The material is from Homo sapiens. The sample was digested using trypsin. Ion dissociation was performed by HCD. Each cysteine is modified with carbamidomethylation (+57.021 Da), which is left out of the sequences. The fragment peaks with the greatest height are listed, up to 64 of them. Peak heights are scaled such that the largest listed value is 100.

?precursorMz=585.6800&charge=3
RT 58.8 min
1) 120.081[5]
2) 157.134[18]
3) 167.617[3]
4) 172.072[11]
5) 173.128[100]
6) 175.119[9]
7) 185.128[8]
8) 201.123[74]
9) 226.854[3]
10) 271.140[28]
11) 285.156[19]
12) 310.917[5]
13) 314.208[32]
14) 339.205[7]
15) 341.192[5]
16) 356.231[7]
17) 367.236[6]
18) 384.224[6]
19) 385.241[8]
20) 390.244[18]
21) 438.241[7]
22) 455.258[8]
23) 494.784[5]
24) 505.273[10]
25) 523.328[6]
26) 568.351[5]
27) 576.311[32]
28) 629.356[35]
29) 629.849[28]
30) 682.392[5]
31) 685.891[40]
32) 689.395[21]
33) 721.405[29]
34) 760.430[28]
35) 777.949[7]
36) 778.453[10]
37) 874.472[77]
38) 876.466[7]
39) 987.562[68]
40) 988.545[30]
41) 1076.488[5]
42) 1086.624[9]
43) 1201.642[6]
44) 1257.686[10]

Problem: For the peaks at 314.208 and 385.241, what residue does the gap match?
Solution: The gap equals 71.033 and corresponds to alanine (A), which has a residue mass of 71.037.

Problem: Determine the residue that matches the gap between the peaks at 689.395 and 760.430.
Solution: The two peaks differ by 71.035; this matches alanine (A), residue mass 71.037.

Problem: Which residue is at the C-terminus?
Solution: R, arginine.

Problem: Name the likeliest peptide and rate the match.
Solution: {"SLLALGNVINALADSKR": 0.90}

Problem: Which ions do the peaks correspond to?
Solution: internal LA-CO at 157.134 | internal GN at 172.072 | a2 at 173.128 | y1 at 175.119 | internal LA at 185.128 | b2 at 201.123 | internal GNV at 271.140 | internal LGN at 285.156 | b3 at 314.208 | b4-H2O at 367.236 | internal LGNV at 384.224 | b4 at 385.241 | y3 at 390.244 | y4 at 505.273 | y5 at 576.311 | y12++ at 629.356 | y13++ at 685.891 | y6 at 689.395 | y14++ at 721.405 | y7 at 760.430 | y15++ at 777.949 | y15++ M+1 at 778.453 | y8 at 874.472 | y9 at 987.562 | y10 at 1086.624 | y12 at 1257.686

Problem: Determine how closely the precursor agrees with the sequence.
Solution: Using the theoretical m/z of 585.6756, one obtains an error of +7.5 ppm.

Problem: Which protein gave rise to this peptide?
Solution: Kinesin-like protein KIF18A (KIF18A, Q8NI77), residues 284 to 300.

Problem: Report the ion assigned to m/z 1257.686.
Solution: m/z 1257.686: y12, the last 12 residues (GNVINALADSKR), charge 1+.